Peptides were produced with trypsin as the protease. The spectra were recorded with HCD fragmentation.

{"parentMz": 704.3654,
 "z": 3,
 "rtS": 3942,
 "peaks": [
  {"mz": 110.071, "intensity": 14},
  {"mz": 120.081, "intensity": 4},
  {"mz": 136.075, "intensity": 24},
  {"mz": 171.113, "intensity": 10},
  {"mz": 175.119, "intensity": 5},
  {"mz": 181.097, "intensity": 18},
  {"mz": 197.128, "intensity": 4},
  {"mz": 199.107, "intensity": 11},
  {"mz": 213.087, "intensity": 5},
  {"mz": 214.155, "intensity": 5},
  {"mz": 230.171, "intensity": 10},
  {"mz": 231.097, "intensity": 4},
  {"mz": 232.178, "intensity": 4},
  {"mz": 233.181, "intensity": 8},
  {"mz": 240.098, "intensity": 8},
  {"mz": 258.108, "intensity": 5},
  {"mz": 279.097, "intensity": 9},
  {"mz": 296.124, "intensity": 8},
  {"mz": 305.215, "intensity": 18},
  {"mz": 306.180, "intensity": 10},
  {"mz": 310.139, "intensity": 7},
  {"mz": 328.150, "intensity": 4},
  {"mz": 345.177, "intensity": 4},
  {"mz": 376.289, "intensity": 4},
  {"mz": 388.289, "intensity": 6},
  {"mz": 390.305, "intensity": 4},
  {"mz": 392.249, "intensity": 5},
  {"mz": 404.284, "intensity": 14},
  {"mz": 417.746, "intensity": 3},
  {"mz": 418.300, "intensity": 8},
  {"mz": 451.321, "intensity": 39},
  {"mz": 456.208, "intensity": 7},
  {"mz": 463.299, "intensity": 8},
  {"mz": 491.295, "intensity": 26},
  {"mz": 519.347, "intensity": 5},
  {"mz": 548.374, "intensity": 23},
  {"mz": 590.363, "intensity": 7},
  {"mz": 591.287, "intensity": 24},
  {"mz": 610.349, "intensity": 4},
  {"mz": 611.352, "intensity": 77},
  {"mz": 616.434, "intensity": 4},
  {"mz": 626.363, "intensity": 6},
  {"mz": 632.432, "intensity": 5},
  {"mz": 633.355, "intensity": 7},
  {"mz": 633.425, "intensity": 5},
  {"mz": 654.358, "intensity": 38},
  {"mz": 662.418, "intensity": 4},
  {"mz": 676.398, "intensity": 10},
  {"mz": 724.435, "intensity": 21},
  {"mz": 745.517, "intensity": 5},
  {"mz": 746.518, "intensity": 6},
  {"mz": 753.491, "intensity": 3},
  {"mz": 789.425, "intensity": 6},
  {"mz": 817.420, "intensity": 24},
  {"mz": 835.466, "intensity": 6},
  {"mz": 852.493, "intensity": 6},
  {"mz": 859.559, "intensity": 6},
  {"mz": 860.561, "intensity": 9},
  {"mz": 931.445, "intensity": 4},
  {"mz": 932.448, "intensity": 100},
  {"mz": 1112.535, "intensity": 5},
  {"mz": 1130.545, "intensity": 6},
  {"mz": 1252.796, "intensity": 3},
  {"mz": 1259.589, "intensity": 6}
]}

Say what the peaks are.
932.448 = b4; 611.352 = y2; 451.321 = y1; 654.358 = b2; 491.295 = b1; 817.420 = b3; 136.075 = immonium Y; 724.435 = y3; 181.097 = internal PT-18; 305.215 = tag ion; 199.107 = internal PT; 171.113 = internal PT-28; 306.180 = y2^2; 279.097 = internal YD; 463.299 = a1; 240.098 = internal EQ-18; 310.139 = internal PTE-18; 456.208 = internal PTEQ; 626.363 = a2; 789.425 = a3; 835.466 = y4-17; 1259.589 = b7; 1130.545 = b6; 852.493 = y4; 1112.535 = b6-18; 258.108 = internal EQ; 213.087 = internal DP; 231.097 = internal TE; 328.150 = internal PTE

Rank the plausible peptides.
* (tmtpro)-WYYDPTEQIC(cam)K(tmtpro)	very high, 99%

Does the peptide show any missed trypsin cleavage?
It has none.

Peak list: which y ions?
y1, y2, y3 and y4.